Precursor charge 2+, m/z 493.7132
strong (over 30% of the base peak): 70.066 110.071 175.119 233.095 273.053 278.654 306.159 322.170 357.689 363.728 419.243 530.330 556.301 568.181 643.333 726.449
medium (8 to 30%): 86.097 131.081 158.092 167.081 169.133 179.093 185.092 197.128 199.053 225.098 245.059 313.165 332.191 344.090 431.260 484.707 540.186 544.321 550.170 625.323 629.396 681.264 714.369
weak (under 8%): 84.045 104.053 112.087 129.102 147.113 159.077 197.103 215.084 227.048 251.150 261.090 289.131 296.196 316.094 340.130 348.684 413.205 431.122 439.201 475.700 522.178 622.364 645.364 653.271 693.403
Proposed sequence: C(+39.99)EASHLMR, probability 0.75
Precursor neutral mass: 985.412 Da
Marked peaks: y3 (419.243), y4^2 (278.654), y2 (306.159), y4 (556.301), imm H (110.071), y1 (175.119), y5^2 (322.170), y5 (643.333), b5 (568.181), b2 (273.053), y6^2 (357.689), a5 (540.186), prec-H2O^2 (484.707), b3 (344.090), y6 (714.369), b6 (681.264), b5-H2O (550.170), imm L/I (86.097), AS-CO internal (131.081), y5-H2O^2 (313.165), a2 (245.059), SH internal (225.098), y1-NH3 (158.092), y5-H2O (625.323), AS internal (159.077), a3 (316.094), imm M (104.053), SH-CO internal (197.103), HL internal (251.150), b4 (431.122), imm E-H2O (84.045), y6-H2O^2 (348.684), y7-H2O^2 (413.205), imm R-NH3 (112.087), a6 (653.271), y2-NH3 (289.131)

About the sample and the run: The sample under study is from Nezara viridula. Recorded for this sample: material: salivary glands; sex and stage: mature female; extract: soluble protein extract, trypsin digest. Digestion protease: trypsin. Instrument: Q Exactive Plus.